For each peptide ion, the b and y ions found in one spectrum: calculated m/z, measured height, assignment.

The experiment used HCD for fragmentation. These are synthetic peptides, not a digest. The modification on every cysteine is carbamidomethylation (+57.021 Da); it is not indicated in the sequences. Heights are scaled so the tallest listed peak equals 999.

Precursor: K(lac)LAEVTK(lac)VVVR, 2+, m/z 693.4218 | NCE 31
175.119	204	y(1)
274.187	78	y(2)
314.207	278	b(2)
336.724	7	y(5)^2
373.256	56	y(3)
385.245	336	b(3)
387.248	24	y(6)^2
472.324	75	y(4)
514.287	137	b(4)
613.356	9	b(5)
672.440	104	y(5)
714.403	24	b(6)
773.488	332	y(6)
872.556	268	y(7)
1001.599	305	y(8)
1072.636	999	y(9)
1112.656	10	b(9)
1185.720	148	y(10)

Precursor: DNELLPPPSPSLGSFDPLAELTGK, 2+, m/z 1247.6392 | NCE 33
147.113	101	y(1)
204.134	141	y(2)
230.077	372	b(2)
305.182	243	y(3)
359.120	999	b(3)
418.266	169	y(4)
472.204	325	b(4)
547.309	110	y(5)
585.288	44	b(5)
618.346	171	y(6)
682.341	59	b(6)
766.404	62	y(15)^2
828.483	575	y(8)
858.446	63	y(17)^2
906.973	684	y(18)^2
943.509	61	y(9)
955.499	608	y(19)^2
1090.578	40	y(10)
1177.610	41	y(11)
1234.631	130	y(12)
1347.715	38	y(13)
1434.747	18	y(14)
1531.800	164	y(15)
1618.832	44	y(16)
1715.885	131	y(17)
1812.938	107	y(18)
1909.991	187	y(19)

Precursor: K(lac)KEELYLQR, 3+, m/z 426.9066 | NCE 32
152.092	7	y(2)^2
165.113	5	b(2)^2
175.119	347	y(1)
208.634	41	y(3)^2
229.634	22	b(3)^2
290.166	117	y(4)^2
294.155	65	b(4)^2
303.178	481	y(2)
329.218	104	b(2)
346.708	11	y(5)^2
350.697	70	b(5)^2
416.262	999	y(3)
432.229	12	b(6)^2
458.261	99	b(3)
579.325	609	y(4)
587.304	276	b(4)
692.409	49	y(5)
700.388	252	b(5)
863.451	62	b(6)
976.535	1	b(7)

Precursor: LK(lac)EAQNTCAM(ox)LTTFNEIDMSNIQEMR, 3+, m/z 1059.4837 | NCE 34
175.119	944	y(1)
306.159	419	y(2)
314.207	464	b(2)
563.261	519	y(4)
877.420	584	y(7)
1008.460	437	y(8)
1123.487	999	y(9)
1365.614	457	y(11)
1479.657	600	y(12)

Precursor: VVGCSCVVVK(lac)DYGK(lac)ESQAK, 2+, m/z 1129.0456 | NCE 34
147.113	123	y(1)
199.144	469	b(2)
218.150	235	y(2)
256.166	444	b(3)
346.208	78	y(3)
416.196	238	b(4)
433.241	772	y(4)
503.228	257	b(5)
562.283	464	y(5)
762.399	167	y(6)
819.421	495	y(7)
982.484	745	y(8)
1020.474	62	b(17)^2
1097.511	744	y(9)
1297.627	999	y(10)
1396.695	680	y(11)
1495.692	91	b(13)
1495.764	598	y(12)
1594.832	105	y(13)

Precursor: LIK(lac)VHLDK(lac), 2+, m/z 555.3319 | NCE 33
110.071	120	imm. H
227.175	999	b(2)
334.161	202	y(2)
427.292	175	b(3)
447.245	172	y(3)
498.790	171	y(7)^2
584.304	298	y(4)
663.419	72	b(5)
683.372	252	y(5)
776.503	23	b(6)
883.488	763	y(6)
996.572	148	y(7)

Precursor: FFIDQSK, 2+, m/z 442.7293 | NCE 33
147.113	468	y(1)
234.145	478	y(2)
295.144	146	b(2)
362.203	295	y(3)
477.230	652	y(4)
590.314	999	y(5)
737.383	388	y(6)

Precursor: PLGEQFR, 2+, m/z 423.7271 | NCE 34
175.119	223	y(1)
211.144	64	b(2)
268.166	21	b(3)
322.187	33	y(2)
450.246	148	y(3)
579.289	55	y(4)
636.310	999	y(5)
749.394	759	y(6)

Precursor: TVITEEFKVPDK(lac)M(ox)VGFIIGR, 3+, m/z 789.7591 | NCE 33
175.119	246	y(1)
201.123	966	b(2)
232.140	140	y(2)
314.207	197	b(3)
345.224	107	y(3)
415.255	61	b(4)
458.309	100	y(4)
524.290	24	b(9)^2
605.377	98	y(5)
612.326	25	y(10)^2
660.853	220	y(11)^2
662.398	621	y(6)
710.387	42	y(12)^2
761.467	249	y(7)
774.434	99	y(13)^2
847.969	52	y(14)^2
908.502	72	y(8)
912.490	48	y(15)^2
977.011	33	y(16)^2
1027.535	151	y(17)^2
1047.572	89	b(9)
1084.077	112	y(18)^2
1108.618	123	y(9)
1223.645	58	y(10)
1259.652	26	b(11)
1320.698	999	y(11)
1419.766	152	y(12)
1547.861	49	y(13)

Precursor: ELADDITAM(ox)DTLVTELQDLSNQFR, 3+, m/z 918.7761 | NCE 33
175.119	467	y(1)
243.134	331	b(2)
314.171	130	b(3)
322.187	306	y(2)
326.164	61	y(5)^2
450.246	203	y(3)
504.249	72	y(8)^2
544.225	179	b(5)
564.289	298	y(4)
651.321	739	y(5)
657.309	174	b(6)
758.357	76	b(7)
764.405	650	y(6)
829.394	82	b(8)
879.432	885	y(7)
976.429	76	b(9)
1007.490	999	y(8)
1120.575	779	y(9)
1192.504	224	b(11)
1249.617	356	y(10)
1305.588	121	b(12)
1350.665	617	y(11)
1449.733	305	y(12)
1562.817	78	y(13)